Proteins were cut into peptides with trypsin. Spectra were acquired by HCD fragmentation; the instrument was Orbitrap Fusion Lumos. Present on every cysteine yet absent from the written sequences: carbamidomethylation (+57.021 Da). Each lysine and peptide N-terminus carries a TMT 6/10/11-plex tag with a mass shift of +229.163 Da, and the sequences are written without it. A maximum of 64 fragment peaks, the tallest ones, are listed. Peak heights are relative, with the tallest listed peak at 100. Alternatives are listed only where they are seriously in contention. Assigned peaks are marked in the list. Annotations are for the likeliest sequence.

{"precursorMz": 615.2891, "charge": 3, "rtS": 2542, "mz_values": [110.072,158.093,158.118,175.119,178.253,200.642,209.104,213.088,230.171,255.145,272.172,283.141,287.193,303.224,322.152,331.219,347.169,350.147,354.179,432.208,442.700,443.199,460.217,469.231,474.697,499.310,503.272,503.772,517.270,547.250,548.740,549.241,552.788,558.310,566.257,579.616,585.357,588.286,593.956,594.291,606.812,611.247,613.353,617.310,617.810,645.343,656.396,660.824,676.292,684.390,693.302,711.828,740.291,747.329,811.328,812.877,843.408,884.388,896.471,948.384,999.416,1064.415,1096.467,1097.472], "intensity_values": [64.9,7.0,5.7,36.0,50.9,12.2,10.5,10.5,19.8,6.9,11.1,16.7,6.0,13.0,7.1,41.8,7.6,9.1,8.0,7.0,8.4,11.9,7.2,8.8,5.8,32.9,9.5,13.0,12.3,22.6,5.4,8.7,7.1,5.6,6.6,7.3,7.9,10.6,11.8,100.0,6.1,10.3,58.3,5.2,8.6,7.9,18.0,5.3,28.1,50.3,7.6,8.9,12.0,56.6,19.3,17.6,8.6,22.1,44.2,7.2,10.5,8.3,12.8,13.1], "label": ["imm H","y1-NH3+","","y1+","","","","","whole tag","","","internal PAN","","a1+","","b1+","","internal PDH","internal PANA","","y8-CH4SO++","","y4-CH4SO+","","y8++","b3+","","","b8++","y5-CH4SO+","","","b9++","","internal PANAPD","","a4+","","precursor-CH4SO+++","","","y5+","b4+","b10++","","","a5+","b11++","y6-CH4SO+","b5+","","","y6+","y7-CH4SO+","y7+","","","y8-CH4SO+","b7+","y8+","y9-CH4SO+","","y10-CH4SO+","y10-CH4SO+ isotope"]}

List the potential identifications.
TPANAPDHAQ(+0.98)SSM(+15.99)DR (99%)

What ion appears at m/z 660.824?
You are looking at b11++ at m/z 660.824, which corresponds to the first 11 residues (TPANAPDHAQS), charge 2+.